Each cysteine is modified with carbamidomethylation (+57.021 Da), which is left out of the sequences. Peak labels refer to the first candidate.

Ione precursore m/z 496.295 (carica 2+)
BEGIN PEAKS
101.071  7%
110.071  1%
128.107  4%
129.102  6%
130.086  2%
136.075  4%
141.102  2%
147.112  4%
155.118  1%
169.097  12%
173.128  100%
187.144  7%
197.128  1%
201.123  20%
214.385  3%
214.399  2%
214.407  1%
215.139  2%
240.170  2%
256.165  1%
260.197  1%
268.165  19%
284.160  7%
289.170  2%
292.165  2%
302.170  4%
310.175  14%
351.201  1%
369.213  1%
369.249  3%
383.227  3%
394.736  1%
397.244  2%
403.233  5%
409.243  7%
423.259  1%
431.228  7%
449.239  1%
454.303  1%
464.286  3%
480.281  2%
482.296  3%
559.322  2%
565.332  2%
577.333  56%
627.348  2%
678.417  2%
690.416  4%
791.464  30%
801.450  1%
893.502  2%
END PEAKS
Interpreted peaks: y1 at 147.112 | y2 at 310.175 | y3 at 409.243 | y4 at 480.281 | y5 at 577.333 | y5(2+) at 289.170 | y6 at 690.416 | y7 at 791.464 | b2 at 201.123 | b3 at 302.170 | y1-H2O at 129.102 | y1-NH3 at 130.086 | y2-H2O at 292.165 | b3-H2O at 284.160 | b4-H2O at 397.244 | b6-H2O at 565.332 | a2 at 173.128 | internal PA-CO at 141.102 | internal PA at 169.097 | internal IT-CO at 187.144 | internal IT-H2O at 197.128 | internal IT at 215.139 | internal PAV at 268.165 | internal TIPA at 383.227 | internal PAVY at 431.228 | immonium Y at 136.075
Putative peptide: SITIPAVYK - 99%
Modified residues: none; Elemental formula: C47H78N10O13; Calculated mass: 990.5750 Da; Cleavages seen: 7 of 8; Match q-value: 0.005; Precursor neutral mass: 990.575 Da

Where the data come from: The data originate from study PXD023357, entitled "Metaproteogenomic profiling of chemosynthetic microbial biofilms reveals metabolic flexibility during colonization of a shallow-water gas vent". The sample: organism: microbial mat metagenome (Epsilon- and Gammaproteobacteria); material: filamentous microbial biofilm; setting: shallow-water marine gas vent, about 3 m depth; extract: total protein, Laemmli buffer and urea, in-gel trypsin digest; method: label-free nanoLC-MS/MS, C18, Q Exactive HF, data-dependent acquisition. The protein sample was treated with trypsin for digestion.